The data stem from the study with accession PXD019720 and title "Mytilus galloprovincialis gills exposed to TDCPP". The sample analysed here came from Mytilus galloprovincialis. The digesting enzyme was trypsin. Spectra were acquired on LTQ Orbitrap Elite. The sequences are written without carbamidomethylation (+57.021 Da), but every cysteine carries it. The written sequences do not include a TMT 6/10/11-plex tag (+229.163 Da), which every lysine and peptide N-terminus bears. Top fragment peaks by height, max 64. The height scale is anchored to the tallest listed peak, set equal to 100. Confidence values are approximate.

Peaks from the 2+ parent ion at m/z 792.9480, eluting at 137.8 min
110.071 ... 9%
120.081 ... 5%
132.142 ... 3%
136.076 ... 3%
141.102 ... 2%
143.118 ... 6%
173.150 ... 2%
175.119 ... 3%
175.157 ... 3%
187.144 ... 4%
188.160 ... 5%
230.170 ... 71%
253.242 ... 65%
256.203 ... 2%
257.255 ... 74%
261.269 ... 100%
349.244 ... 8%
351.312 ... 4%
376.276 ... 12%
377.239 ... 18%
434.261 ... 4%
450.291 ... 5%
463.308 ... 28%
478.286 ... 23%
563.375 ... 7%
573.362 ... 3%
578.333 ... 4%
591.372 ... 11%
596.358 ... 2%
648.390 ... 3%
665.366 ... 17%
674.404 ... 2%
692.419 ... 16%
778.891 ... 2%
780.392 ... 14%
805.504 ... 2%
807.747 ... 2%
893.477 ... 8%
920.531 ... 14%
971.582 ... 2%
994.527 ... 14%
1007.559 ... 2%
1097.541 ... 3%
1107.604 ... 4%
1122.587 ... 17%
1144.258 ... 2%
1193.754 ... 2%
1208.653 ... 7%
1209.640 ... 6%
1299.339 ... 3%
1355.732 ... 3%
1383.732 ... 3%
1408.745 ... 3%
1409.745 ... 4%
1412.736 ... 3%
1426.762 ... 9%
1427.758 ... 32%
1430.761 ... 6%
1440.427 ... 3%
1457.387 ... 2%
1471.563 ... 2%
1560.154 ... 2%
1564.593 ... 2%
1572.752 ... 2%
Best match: unknown
Neutral mass: 1583.881 Da